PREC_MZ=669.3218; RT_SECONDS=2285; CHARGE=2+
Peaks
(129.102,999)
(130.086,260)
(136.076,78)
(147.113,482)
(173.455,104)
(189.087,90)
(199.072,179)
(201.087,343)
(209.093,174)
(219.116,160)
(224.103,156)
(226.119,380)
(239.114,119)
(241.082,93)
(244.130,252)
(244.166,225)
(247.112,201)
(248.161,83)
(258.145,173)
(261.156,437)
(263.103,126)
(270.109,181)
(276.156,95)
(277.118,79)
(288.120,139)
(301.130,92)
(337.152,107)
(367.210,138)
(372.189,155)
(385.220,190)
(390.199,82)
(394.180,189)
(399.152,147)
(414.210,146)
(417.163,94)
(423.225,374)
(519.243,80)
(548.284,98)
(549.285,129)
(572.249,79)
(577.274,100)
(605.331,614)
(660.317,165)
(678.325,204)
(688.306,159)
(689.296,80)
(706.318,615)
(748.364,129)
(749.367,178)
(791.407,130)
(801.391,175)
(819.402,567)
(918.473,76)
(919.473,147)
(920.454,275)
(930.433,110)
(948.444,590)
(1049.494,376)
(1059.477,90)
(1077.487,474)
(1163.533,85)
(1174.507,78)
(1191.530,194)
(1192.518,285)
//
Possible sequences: {"EQRYEIEENK": 0.99}
Calculated mass: 1336.6259 Da; Error: +2.3 ppm; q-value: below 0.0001; Source protein: Polysaccharide deacetylase (HMPREF3221_00429, A0A133P8R2); Residues: 159-168; Precursor neutral mass: 1336.629 Da
Ions assigned:
- y1-H2O, 129.102
- y1-NH3, 130.086
- immonium Y, 136.076
- y1, 147.113
- b2-NH3, 241.082
- y2-NH3, 244.130
- y2, 261.156
- y3-H2O, 372.189
- y3, 390.199
- b3, 414.210
- y4, 519.243
- b4, 577.274
- p-H2O^2, 660.317
- a5, 678.325
- b5-H2O, 688.306
- b5-NH3, 689.296
- b5, 706.318
- a6, 791.407
- b6-H2O, 801.391
- b6, 819.402
- a7, 920.454
- b7-H2O, 930.433
- b7, 948.444
- a8, 1049.494
- b8-H2O, 1059.477
- b8, 1077.487
- a9, 1163.533
- b9-NH3, 1174.507
- b9, 1191.530
Likely also present: ESAEVAAEYHTK [z=2] - y2 248.161, b3 288.120, y3 385.220, b4 417.163, y4 548.284, y6 748.364, y8 918.473

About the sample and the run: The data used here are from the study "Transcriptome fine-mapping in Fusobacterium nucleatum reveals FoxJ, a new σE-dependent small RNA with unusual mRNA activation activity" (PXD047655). This one is from Fusobacterium nucleatum subsp. nucleatum ATCC 23726. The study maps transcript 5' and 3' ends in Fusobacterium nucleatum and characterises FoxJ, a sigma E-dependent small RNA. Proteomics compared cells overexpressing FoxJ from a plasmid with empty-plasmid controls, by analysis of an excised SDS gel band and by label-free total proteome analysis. Sample details: strain: ATCC 23726; material: cells; genome: NZ_CP028109.1. Digestion: trypsin. MS/MS on Orbitrap Fusion, fragmentation by HCD.